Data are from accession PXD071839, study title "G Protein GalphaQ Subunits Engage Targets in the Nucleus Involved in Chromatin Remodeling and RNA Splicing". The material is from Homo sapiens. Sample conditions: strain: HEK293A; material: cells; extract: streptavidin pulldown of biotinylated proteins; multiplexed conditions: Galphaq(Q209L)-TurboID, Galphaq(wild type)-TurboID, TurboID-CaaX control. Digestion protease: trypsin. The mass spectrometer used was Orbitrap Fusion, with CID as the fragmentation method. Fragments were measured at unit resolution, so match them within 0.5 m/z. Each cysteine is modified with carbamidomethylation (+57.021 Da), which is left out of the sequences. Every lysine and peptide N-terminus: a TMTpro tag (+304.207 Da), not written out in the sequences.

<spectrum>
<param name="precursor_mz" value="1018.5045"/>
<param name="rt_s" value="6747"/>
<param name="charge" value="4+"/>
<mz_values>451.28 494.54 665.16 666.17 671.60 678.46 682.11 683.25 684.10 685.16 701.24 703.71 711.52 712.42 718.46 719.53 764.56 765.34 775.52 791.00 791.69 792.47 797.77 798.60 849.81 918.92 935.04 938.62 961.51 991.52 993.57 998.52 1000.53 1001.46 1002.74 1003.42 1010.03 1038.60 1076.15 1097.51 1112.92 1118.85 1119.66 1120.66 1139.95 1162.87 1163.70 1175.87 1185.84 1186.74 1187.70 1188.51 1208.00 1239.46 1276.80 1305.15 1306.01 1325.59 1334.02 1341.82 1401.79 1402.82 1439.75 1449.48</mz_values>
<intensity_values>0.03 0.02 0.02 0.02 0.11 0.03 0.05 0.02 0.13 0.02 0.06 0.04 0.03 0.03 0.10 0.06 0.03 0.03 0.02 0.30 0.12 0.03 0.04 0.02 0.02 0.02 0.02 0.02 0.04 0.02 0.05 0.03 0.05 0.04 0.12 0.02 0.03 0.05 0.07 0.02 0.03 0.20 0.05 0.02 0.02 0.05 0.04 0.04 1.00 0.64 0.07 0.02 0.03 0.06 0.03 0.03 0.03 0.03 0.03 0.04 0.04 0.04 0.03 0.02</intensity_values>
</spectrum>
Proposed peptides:
#1 LEGADHSCTM(+15.99)GDAEEAQIDDEAHPVLLQPVAK (90%)
Modified residues: oxidation on M10 | Precursor error: +0.8 ppm | Matched intensity: 9% | Source protein: A-kinase anchor protein 13 (AKAP13, Q12802) | Location: 1162-1193 | Neutral mass: 4069.989 Da | Residues the ladder does not order: L1-C8, T9-Q28, P29-A31
Ion assignments:
ion	m/z
y(1)+	451.28
y(4)+	718.46
y(4)+ 13C	719.53
b(18)++ or b(28)+++	1118.85
y(24)++	1449.48